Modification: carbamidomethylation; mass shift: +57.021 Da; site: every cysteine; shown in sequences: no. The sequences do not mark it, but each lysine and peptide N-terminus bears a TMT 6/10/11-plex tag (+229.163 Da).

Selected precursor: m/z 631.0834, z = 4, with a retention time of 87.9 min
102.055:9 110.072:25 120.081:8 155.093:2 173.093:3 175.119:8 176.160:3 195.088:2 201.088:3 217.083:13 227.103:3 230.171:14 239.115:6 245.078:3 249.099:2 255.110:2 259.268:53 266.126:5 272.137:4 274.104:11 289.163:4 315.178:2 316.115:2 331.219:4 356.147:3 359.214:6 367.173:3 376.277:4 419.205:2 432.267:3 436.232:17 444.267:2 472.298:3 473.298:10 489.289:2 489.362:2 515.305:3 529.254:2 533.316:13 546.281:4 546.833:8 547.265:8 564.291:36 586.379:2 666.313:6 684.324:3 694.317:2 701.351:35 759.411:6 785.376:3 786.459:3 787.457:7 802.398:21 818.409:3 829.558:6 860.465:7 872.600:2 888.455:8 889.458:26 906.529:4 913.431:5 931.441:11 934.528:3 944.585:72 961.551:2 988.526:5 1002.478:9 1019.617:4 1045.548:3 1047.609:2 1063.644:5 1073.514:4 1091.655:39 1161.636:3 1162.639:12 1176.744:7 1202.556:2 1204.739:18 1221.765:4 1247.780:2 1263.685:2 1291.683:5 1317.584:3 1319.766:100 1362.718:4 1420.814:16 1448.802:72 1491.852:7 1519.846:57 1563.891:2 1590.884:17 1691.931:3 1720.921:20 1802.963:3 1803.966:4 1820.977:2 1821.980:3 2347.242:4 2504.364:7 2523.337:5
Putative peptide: ELKDFIDEAAETHQFNR
Est. probability: 0.99
Also possible: none found
PTMs: only the fixed ones
Formula: C106[13C]8H175N27[15N]2O35
Backbone bonds with an ion: 16 of 16
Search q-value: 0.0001
Species: Bacillus subtilis
Measured neutral mass: 2520.304 Da
Assignments: b7 at 1319.766, b8 at 1448.802, b4 at 944.585, b9 at 1519.846, b5 at 1091.655, y4 at 564.291, y5 at 701.351, Imm-H at 110.072, y6 at 802.398, b6 at 1204.739, b10 at 1590.884, y3 at 436.232, a8 at 1420.814, intact tag at 230.171, int(DE-CO) at 217.083, y7 at 931.441, y8 at 1002.478, Imm-E at 102.055, y1 at 175.119, Imm-F at 120.081, y4-NH3 at 547.265, a9 at 1491.852, a6 at 1176.744, b11(2+) at 860.465, b1 at 359.214, int(TH) at 239.115, b3 at 829.558, y7-H2O at 913.431, int(HQ) at 266.126, y9 at 1073.514, a1 at 331.219, y4-H2O at 546.281, b12-H2O isotope at 1803.966, y2 at 289.163, y2-NH3 at 272.137, int(DE) at 245.078, y11 at 1317.584, b2 at 472.298, int(EA-CO) at 173.093, b12-H2O at 1802.963, int(THQ) at 367.173, int(EA) at 201.088, y5-NH3 at 684.324, b12 isotope at 1821.980, y6-NH3 at 785.376, y10 at 1202.556, b12 at 1820.977, y3-NH3 at 419.205, int(LKD) at 586.379, int(DEA) at 316.115

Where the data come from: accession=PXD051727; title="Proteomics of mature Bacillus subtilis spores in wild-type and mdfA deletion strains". Source organism: Bacillus subtilis PY79. Recorded for this sample: strain: PY79; material: mature spores; extract: high pH reversed-phase peptide fraction; fraction: 3. Digest: trypsin. Instrument of acquisition: Orbitrap Fusion.